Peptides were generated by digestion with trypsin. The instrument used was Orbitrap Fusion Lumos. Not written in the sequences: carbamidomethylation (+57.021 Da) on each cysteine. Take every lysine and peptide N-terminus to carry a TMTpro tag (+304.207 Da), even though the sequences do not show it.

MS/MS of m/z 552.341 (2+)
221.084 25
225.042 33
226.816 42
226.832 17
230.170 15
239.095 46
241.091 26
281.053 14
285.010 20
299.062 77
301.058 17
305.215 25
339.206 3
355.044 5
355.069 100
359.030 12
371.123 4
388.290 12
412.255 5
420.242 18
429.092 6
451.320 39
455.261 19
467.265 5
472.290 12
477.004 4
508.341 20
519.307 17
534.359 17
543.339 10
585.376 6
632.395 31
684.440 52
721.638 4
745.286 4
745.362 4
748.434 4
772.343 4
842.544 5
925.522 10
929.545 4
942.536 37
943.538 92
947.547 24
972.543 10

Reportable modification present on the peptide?
No, none to report.

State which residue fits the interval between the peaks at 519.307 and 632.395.
The distance between the peaks is 113.088, which fits the residue mass of leucine or isoleucine (L/I), 113.084.

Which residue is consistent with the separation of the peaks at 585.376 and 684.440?
Between the peaks lies a gap of 99.064, matching valine (V), for which the residue mass is 99.068.

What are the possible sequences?
1. DVLPLSR, near certain

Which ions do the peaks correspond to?
472.290: y4
585.376: y5 +L
684.440: y6 +V
420.242: b1 +D
519.307: b2 +V
632.395: b3 +L
842.544: b5 +PL
929.545: b6 +S
455.261: y4-NH3
543.339: prec-H2O++
305.215: whole tag

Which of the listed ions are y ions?
y4, y5 and y6.

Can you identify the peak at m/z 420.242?
Ion b1 is the peak at m/z 420.242: the first residue (D), charge 1+.

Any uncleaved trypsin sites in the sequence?
None present.

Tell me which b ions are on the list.
b1, b2, b3, b5 and b6.